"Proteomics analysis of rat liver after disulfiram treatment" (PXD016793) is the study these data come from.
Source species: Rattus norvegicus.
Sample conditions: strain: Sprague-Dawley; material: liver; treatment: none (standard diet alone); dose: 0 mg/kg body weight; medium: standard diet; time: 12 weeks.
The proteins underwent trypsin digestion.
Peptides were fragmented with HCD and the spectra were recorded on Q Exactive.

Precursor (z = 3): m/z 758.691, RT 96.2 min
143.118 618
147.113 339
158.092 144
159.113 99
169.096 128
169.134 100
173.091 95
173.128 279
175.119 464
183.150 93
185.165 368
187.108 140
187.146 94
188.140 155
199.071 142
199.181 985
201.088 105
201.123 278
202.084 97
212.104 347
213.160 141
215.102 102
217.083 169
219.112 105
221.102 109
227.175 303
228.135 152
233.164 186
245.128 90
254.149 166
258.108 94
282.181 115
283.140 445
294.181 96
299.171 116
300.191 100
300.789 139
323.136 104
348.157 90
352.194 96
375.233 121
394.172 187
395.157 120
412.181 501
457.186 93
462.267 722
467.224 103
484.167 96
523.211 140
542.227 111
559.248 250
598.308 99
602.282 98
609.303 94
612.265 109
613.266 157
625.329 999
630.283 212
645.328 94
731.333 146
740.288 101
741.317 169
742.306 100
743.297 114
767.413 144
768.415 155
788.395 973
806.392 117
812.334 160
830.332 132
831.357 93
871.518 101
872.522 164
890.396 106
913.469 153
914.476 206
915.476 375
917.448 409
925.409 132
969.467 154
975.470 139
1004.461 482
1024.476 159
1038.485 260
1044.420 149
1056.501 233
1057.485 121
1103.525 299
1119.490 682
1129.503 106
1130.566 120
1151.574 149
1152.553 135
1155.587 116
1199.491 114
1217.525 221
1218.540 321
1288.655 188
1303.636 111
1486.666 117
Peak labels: {"y1-NH3": 158.092, "y1": 175.119, "a2": 199.181, "b2": 227.175, "y3": 375.233, "y4": 462.267, "internal TLHD": 467.224, "y5": 625.329, "y6": 788.395, "y7": 917.448, "b8": 969.467, "y8": 1004.461, "b9-H2O": 1038.485, "b9": 1056.501, "y9": 1119.490, "b10": 1155.587, "y10": 1218.540, "b13": 1486.666}
Ranking: {"LITLHDM[Oxidation]ESVDSEYYSSLR": "near certain"}
Mods: oxidation on M7
Monoisotopic mass: 2273.0522 Da
Explained intensity: 37%
Cleavages seen: 11 of 18